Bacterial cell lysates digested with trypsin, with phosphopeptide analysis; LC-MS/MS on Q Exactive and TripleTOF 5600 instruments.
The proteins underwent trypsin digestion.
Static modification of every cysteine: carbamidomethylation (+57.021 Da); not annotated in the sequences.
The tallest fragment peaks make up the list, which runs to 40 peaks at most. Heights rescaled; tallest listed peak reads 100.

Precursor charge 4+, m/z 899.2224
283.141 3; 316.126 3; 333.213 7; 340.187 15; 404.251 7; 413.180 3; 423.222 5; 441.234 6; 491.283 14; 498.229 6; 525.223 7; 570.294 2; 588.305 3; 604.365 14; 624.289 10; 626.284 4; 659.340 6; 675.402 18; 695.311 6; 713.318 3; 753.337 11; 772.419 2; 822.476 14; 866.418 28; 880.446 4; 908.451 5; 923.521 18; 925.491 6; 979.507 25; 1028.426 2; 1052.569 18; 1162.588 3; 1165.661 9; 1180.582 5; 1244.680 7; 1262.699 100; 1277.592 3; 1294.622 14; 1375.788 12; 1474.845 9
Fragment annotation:
int PNA 283.141
int SNN 316.126
y3 333.213
int PLE 340.187
y4 404.251
int SNNP 413.180
int PLET 441.234
y5 491.283
int PNASQ 498.229
b4 525.223
int PLETF 588.305
y6 604.365
b5 624.289
int PNASQQ 626.284
int PLETFA 659.340
y7 675.402
b6 753.337
y8 822.476
b7 866.418
y9 923.521
b8 979.507
y10 1052.569
b10-18 1162.588
y11 1165.661
b10 1180.582
y12-18 1244.680
y12 1262.699
b11-17 1277.592
b11 1294.622
y13 1375.788
y14 1474.845
Interpretation: VCHQVELISNNPNASQQSIVIPLETFALSASVK [0.99]
Mods: only the fixed ones
Share of listed intensity explained: 92%
Cleavages seen: 19 of 32
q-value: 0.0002